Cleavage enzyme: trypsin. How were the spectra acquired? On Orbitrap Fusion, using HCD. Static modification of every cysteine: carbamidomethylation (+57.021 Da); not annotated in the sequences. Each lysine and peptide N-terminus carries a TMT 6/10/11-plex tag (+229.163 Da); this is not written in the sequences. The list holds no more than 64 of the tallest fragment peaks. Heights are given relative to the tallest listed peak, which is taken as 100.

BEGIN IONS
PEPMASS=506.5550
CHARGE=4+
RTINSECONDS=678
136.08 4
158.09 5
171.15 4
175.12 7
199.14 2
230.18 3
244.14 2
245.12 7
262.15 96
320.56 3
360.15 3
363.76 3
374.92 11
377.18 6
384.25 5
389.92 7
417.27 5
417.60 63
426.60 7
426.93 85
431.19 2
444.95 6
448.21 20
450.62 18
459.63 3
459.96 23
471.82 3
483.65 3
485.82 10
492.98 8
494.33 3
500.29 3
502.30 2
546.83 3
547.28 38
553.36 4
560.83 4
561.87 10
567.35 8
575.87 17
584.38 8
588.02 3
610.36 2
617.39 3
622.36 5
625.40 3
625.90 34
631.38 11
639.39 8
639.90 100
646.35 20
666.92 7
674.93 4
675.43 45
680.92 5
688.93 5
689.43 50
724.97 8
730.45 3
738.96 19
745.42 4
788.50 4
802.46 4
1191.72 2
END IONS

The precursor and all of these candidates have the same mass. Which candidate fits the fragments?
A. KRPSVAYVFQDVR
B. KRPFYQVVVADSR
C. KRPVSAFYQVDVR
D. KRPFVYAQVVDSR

B, KRPFYQVVVADSR.

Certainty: secure
Peak identities:
ion	m/z
y_1 +R	175.12
y_2 +S	262.15
y_3 +D	377.18
y_4 +A	448.21
y_5 +V	547.28
y_6 +V	646.35
y_7 +V	745.42
b_4^2+	494.33
b_5^2+ +Y	575.87
b_5^3+	384.25
b_6^2+ +Q	639.90
b_6^3+	426.93
b_7^2+ +V	689.43
b_7^3+	459.96
b_8^2+ +V	738.96
b_8^3+	492.98
b_9^2+ +V	788.50
b_11^3+ +AD	588.02
y_1-17	158.09
y_2-18	244.14
y_2-17	245.12
y_3-17	360.15
y_4-17	431.19
b_2-17^2+	363.76
b_4-17^2+	485.82
b_5-17^2+	567.35
b_6-17^2+	631.38
b_7-17^2+	680.92
b_8-17^2+	730.45
parent-17^4+	502.30
int. VV-28	171.15
int. VV	199.14
imm(Y)	136.08